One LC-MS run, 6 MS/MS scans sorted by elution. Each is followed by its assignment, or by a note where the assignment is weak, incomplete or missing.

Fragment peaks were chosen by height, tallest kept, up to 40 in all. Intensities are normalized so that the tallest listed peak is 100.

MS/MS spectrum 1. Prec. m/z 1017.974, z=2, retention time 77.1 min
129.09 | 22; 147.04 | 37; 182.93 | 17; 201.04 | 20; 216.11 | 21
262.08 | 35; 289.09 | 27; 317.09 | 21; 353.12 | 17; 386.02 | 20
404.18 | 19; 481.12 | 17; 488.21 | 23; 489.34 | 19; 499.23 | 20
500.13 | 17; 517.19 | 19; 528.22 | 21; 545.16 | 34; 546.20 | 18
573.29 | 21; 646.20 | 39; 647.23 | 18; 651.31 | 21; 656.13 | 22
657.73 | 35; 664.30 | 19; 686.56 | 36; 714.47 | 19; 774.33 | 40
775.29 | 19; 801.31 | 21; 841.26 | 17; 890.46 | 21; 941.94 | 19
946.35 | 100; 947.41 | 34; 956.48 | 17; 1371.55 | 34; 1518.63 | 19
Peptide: LSTNTFGPVGN[Deamidated]GDQTGPESR (confidence 85%) / LSTNTFGPVGNGDQ[Deamidated]TGPESR (confidence 10%)
Positional isomers that this scan does not fully resolve.
Identified fragments (best match): 182.93 [b2-H2O] | 201.04 [b2] | 262.08 [y2] | 488.21 [y4] | 499.23 [b5-H2O] | 517.19 [b5] | 528.22 [y5-NH3] | 545.16 [y5] | 646.20 [y6] | 657.73 [y13²⁺] | 664.30 [b6] | 686.56 [y14²⁺] | 774.33 [y7] | 775.29 [y7+i] | 801.31 [b8-NH3] | 946.35 [y9] | 947.41 [y9+i] | 956.48 [b10-H2O] | 1371.55 [y14] | 1518.63 [y15]

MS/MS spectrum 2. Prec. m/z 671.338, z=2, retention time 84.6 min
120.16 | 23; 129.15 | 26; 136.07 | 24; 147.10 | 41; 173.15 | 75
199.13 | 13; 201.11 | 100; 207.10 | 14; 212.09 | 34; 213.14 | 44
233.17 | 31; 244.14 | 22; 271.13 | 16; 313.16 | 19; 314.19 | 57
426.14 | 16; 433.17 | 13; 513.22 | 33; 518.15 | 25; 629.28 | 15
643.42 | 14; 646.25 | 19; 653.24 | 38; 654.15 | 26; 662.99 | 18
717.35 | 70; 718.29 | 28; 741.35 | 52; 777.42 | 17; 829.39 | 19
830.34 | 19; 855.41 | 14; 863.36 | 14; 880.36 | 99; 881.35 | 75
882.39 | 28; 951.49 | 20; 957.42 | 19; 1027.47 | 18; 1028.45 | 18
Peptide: SLLFYAQNC[Carbamidomethyl]PK picked at isotope +1 (confidence 99%)
Identified fragments: 120.16 [imm F] | 129.15 [y1-H2O] | 136.07 [imm Y] | 147.10 [y1] | 173.15 [a2] | 201.11 [b2] | 244.14 [y2] | 314.19 [b3] | 433.17 [a4] | 518.15 [y4] | 629.28 [y5-NH3] | 646.25 [y5] | 717.35 [y6] | 718.29 [y6+i] | 863.36 [y7-NH3] | 880.36 [y7] | 1027.47 [y8]

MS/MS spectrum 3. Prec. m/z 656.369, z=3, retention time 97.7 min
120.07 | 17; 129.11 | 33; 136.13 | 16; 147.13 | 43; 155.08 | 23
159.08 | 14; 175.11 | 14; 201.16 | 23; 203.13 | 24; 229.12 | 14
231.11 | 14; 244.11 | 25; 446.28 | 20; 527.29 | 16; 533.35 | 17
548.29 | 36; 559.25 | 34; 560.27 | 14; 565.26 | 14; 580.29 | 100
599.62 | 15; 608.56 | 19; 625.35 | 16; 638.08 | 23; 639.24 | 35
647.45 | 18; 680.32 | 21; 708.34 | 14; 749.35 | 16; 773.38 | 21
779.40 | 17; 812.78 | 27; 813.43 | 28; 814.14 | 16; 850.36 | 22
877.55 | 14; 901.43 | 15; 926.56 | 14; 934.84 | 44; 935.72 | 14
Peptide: VNGAPLKGLSQ[Deamidated]QDVISALR (confidence 60%) / VN[Deamidated]GAPLKGLSQQDVISALR (confidence 20%) / VNGAPLKGLSQQ[Deamidated]DVISALR (confidence 15%)
Positional isomers that this scan does not fully resolve.
Identified fragments (best match): 175.11 [y1] | 446.28 [y4] | 559.25 [y5] | 560.27 [y5+i] | 680.32 [b7] | 708.34 [y13²⁺] | 773.38 [y7] | 813.43 [y15²⁺] | 850.36 [b9] | 877.55 [y17²⁺] | 901.43 [y8] | 934.84 [y18²⁺]

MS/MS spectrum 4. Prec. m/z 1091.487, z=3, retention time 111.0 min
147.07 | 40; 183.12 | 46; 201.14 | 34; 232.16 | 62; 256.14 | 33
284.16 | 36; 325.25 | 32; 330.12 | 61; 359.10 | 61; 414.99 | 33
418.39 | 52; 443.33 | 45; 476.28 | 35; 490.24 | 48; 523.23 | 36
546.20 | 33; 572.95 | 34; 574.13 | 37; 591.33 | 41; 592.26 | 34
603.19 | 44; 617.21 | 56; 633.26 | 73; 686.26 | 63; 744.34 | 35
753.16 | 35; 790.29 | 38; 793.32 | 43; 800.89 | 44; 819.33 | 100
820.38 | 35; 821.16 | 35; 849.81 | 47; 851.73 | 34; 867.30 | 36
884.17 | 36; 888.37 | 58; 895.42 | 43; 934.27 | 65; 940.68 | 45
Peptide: EAEIC[Carbamidomethyl]PWEASPGAVGEGALDLGQDGESQGEGR picked at isotope +1 (confidence 90%)
Identified fragments: 201.14 [b2] | 232.16 [y2] | 330.12 [b3] | 546.20 [y5] | 603.19 [b5] | 633.26 [y6] | 819.33 [y8] | 820.38 [y8+i] | 888.37 [y18²⁺] | 934.27 [y9]

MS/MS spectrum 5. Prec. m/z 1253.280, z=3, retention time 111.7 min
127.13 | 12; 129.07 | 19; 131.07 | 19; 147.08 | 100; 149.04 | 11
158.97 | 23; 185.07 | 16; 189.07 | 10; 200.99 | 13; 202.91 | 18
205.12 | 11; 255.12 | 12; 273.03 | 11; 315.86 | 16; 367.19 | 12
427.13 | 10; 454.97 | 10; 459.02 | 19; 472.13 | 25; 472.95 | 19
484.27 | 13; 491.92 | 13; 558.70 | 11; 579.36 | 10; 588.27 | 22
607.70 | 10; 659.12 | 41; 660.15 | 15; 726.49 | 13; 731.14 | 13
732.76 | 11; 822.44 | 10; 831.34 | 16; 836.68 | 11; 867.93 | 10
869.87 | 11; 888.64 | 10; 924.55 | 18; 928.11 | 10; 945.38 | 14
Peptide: unidentified

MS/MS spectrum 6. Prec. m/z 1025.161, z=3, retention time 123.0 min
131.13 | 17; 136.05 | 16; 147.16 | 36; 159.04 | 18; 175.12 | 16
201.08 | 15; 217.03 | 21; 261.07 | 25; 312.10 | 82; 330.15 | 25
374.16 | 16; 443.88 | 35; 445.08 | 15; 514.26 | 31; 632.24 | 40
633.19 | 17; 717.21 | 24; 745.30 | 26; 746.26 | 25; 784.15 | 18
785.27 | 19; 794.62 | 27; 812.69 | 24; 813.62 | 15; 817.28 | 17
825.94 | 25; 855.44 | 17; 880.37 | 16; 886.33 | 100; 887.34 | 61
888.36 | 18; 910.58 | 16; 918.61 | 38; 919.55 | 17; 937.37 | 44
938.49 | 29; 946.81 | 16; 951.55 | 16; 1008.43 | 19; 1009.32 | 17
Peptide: DTIYPYLEEIPDPQVNWIPC[Carbamidomethyl]DNPKR picked at isotope +1 (confidence 70%) / DTIYPYLEEIPDPQVN[Deamidated]WIPC[Carbamidomethyl]DNPKR (confidence 10%)
The 1 Da shift has two readings: isotope or deamidation.
Identified fragments (best match): 136.05 [imm Y] | 159.04 [imm W] | 175.12 [y1] | 217.03 [b2] | 312.10 [b3-H2O] | 330.15 [b3] | 443.88 [y7²⁺] | 514.26 [y4] | 812.69 [y13²⁺] | 886.33 [y7] | 918.61 [y15²⁺]

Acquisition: Derived from Mus musculus. E16.5 foetal testes (50 per replicate) lysed hypotonically, benzonase-treated, anti-HA magnetic bead IP, Rapigest elution, trypsin digestion, STAGE-tip desalting; nanoLC (50 cm EasySpray) on Orbitrap Fusion Lumos, label-free DDA. Experimental condition: material: foetal testis; time: embryonic day 16.5; genotype: Spocd1 HA-tagged (Spocd1HA/+); treatment: benzonase; extract: anti-HA immunoprecipitation. Protease: trypsin. The spectra come from Orbitrap Fusion Lumos, and fragmentation was by HCD. Low-resolution MS/MS; allow 0.5 m/z on fragment masses.